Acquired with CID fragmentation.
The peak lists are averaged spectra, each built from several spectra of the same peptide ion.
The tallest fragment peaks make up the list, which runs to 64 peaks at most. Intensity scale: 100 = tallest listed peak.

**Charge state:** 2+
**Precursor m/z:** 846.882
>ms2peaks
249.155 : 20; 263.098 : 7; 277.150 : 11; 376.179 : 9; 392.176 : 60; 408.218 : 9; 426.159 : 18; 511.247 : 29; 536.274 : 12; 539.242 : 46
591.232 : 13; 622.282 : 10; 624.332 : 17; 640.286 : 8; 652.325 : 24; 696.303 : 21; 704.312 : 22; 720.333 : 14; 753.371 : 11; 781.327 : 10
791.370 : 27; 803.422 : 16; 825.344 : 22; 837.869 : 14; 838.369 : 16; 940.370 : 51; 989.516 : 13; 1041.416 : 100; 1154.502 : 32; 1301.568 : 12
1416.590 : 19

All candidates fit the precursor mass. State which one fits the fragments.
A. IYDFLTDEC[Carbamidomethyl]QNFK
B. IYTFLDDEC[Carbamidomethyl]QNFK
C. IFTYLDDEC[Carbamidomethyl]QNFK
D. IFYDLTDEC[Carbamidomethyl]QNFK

The answer is A. For the b and y ions, the match counts are 14 for A, 8 for B, 6 for C and 10 for D.

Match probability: 99%
Peaks accounted for: y(3) (408.218), y(4) (536.274), y(5) (696.303), y(6) (825.344), y(7) (940.370), y(8) (1041.416), y(9) (1154.502), y(10) (1301.568), y(11) (1416.590), b(2) (277.150), b(3) (392.176), b(4) (539.242), b(5) (652.325), b(6) (753.371), y(12)-H2O++ (781.327), a(2) (249.155), a(4) (511.247), a(5) (624.332), parent-H2O++ (837.869), internal DF (263.098), internal DFL (376.179), internal YDF (426.159), parent-H2O++ isotope (838.369)